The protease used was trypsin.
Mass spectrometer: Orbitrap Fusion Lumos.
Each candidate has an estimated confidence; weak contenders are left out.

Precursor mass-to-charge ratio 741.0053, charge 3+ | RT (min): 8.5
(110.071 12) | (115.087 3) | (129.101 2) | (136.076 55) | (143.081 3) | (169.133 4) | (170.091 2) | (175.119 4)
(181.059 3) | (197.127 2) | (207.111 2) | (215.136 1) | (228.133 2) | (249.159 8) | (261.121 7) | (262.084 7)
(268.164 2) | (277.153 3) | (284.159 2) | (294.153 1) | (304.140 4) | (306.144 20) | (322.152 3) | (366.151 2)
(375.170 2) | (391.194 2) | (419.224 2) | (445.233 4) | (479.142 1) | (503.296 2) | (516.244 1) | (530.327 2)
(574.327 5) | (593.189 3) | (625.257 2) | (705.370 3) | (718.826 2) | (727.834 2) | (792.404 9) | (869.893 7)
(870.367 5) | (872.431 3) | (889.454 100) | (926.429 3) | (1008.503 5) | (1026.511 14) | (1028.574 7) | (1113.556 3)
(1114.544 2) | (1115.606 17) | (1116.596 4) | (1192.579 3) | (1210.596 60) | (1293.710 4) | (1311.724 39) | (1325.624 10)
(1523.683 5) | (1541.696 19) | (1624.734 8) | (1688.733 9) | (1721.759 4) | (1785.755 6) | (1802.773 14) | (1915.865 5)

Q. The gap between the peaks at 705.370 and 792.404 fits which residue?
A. The residue mass of serine (S) is 87.032, which matches the gap of 87.034.

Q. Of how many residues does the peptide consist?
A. 20 residues in total.

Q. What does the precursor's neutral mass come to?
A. (m/z − 1.00728) × 3 = 2219.994 Da.

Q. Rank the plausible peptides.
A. AAYLNM(ox)SEDPSHPSMALNTR - 99%

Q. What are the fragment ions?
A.
y1 175.119
y4 503.296
y5 574.327
y6 705.370
y7 792.404
y8 889.454
y8^2+ 445.233
y9 1026.511
y10 1113.556
y11 1210.596
y12 1325.624
y13^2+ 727.834
y14 1541.696
y15 1688.733
y16 1802.773
y17 1915.865
b2 143.081
b3 306.144
b4 419.224
y8-NH3 872.431
y9-H2O 1008.503
y11-H2O 1192.579
y13-H2O^2+ 718.826
y14-H2O 1523.683
y15-CH4SO 1624.734
y16-NH3 1785.755
b5-NH3 516.244
a2 115.087
int. LN 228.133
int. YL-CO 249.159
int. NM(ox) 262.084
int. YL 277.153
int. PSH-H2O 304.140
int. PSH 322.152
int. LNM(ox) 375.170
int. YLN 391.194
int. M(ox)SED 479.142
imm. H 110.071
imm. Y 136.076

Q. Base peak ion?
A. m/z 889.454 is assigned as y8, that is, the last 8 residues (PSMALNTR), charge 1+.

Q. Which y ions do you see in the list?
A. y1, y4, y5, y6, y7, y8, y9, y10, y11, y12, y13, y14, y15, y16 and y17.

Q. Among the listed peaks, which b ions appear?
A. b2, b3 and b4.

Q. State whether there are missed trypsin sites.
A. No missed sites.